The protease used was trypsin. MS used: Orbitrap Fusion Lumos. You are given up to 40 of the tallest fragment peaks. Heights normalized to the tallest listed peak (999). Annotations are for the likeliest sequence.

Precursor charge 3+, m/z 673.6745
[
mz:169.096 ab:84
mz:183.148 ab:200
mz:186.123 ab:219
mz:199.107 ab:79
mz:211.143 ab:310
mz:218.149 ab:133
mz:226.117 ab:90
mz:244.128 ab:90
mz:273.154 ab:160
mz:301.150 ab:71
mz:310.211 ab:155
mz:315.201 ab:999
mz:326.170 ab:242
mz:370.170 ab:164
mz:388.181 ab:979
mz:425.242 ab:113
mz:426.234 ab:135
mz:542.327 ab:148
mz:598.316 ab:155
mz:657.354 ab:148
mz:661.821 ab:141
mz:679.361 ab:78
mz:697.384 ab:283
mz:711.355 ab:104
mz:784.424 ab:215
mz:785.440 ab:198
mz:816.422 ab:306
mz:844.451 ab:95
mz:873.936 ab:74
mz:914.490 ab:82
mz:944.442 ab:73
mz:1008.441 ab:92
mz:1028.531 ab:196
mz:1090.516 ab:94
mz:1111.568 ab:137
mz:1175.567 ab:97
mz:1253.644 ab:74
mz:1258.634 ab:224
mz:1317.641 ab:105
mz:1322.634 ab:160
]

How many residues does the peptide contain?
Residues: 18.

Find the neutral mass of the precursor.
The expression (m/z − 1.00728) × 3 evaluates to 2018.002 Da.

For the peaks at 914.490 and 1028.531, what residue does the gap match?
Gap 114.041: asparagine (N), residue mass 114.043.

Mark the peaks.
ion	m/z
int(PA)	169.096
int(PL-CO)	183.148
int(GK)	186.123
int(PL)	211.143
y2+	218.149
int(QP)	226.117
int(KD)	244.128
b3+	273.154
int(GKD)	301.150
int(PLV)	310.211
y3+	315.201
int(DPL)	326.170
b4-H2O+	370.170
b4+	388.181
y4-NH3+	426.234
y5+	542.327
b6+	598.316
y6+	657.354
y11++	661.821
b7+	697.384
y12++	711.355
y14-CH4SO++	784.424
y14++	816.422
b8+	844.451
y15++	873.936
y8+	914.490
y9+	1028.531
y10-CH4SO+	1111.568
y10+	1175.567
y11-CH4SO+	1258.634
y11+	1322.634

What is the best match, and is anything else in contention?
1. SGKDPLVFM[Oxidation]NEKDVQPAK (secure, 99%)